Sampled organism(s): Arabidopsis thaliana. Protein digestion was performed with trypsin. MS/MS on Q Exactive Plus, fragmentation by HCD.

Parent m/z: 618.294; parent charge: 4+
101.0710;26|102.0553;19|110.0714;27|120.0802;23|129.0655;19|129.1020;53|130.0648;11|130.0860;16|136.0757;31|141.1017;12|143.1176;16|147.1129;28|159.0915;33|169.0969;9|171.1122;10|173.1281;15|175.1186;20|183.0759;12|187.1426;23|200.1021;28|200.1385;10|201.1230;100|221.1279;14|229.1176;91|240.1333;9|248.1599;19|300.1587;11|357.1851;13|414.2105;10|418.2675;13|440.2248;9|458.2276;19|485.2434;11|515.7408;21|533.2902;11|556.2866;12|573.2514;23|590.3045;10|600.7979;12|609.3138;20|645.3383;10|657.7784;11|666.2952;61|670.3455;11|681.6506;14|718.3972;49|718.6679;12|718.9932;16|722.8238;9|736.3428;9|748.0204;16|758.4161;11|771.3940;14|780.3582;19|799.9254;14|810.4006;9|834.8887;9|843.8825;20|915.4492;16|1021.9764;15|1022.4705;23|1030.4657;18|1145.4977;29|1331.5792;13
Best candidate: VEAQGGK[GG]GANLWDDGSTHDAVTK (0.99)
Modifications: a diglycine remnant of ubiquitin on K7
Calculated monoisotopic mass: 2469.1520 Da
Explained intensity: 69%
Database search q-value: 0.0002
Residues whose order the peaks leave open: V1-E2, G5-K7, G8-N10, G15-S16, A20-V21
Assignments: [(101.0710, "immonium Q"), (102.0553, "immonium E"), (110.0714, "immonium H"), (129.0655, "GA internal"), (129.1020, "y_1-H2O"), (130.0860, "y_1-NH3"), (143.1176, "AV-CO internal"), (147.1129, "y_1"), (159.0915, "immonium W"), (171.1122, "AV internal"), (200.1021, "AQ internal"), (201.1230, "a_2"), (229.1176, "b_2"), (248.1599, "y_2"), (300.1587, "b_3"), (357.1851, "GGK[GG] internal"), (414.2105, "NLW internal"), (418.2675, "y_4"), (458.2276, "y_9++"), (485.2434, "QGGK[GG] internal"), (515.7408, "y_10++"), (533.2902, "y_5"), (573.2514, "y_11++"), (657.7784, "y_12-NH3++"), (666.2952, "y_12++"), (670.3455, "y_6"), (681.6506, "y_19+++"), (722.8238, "y_13++"), (748.0204, "y_21+++"), (771.3940, "y_7"), (834.8887, "y_16-H2O++"), (843.8825, "y_16++"), (915.4492, "y_9"), (1021.9764, "y_19++"), (1022.4705, "y_19++ 13C"), (1030.4657, "y_10"), (1145.4977, "y_11"), (1331.5792, "y_12")]